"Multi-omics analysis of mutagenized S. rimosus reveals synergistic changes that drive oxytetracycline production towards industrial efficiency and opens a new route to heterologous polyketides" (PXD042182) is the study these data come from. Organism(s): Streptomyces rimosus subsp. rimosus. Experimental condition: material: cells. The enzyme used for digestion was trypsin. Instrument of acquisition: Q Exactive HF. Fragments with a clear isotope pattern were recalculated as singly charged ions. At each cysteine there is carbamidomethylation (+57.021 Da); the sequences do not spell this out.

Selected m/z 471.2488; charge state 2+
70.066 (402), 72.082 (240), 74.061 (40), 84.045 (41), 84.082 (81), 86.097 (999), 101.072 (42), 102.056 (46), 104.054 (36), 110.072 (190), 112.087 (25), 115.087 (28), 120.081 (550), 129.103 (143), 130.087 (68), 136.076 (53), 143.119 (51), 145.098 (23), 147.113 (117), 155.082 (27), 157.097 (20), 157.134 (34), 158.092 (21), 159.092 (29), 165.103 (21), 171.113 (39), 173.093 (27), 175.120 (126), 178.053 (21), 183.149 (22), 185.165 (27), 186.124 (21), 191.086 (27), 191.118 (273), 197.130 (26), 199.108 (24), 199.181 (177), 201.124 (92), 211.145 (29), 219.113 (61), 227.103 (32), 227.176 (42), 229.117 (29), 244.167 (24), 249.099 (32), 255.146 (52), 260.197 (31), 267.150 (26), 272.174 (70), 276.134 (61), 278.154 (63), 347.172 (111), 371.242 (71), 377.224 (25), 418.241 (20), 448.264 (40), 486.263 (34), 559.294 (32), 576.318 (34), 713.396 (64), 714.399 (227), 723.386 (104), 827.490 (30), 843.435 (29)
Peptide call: AFFQAVMK
Certainty: high, 99%
Molecular formula: C45H68N10O10S | Calculated mass: 940.4841 Da | Precursor mass error: -1.1 ppm | Explained intensity: 37% | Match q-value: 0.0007 | Precursor neutral mass: 940.483 Da | Order taken from the database: A1-F2
Peak annotations:
| m/z | ion |
|---|---|
| 72.082 | V immonium |
| 84.045 | Q-NH3 immonium |
| 84.082 | K-NH3 immonium |
| 101.072 | Q immonium |
| 104.054 | M immonium |
| 120.081 | F immonium |
| 129.103 | y1-H2O |
| 130.087 | y1-NH3 |
| 147.113 | y1 |
| 191.118 | a2 |
| 219.113 | b2 |
| 278.154 | y2 |
| 347.172 | int FQA |
| 377.224 | y3 |
| 448.264 | y4 |
| 559.294 | y5-NH3 |
| 576.318 | y5 |
| 723.386 | y6 |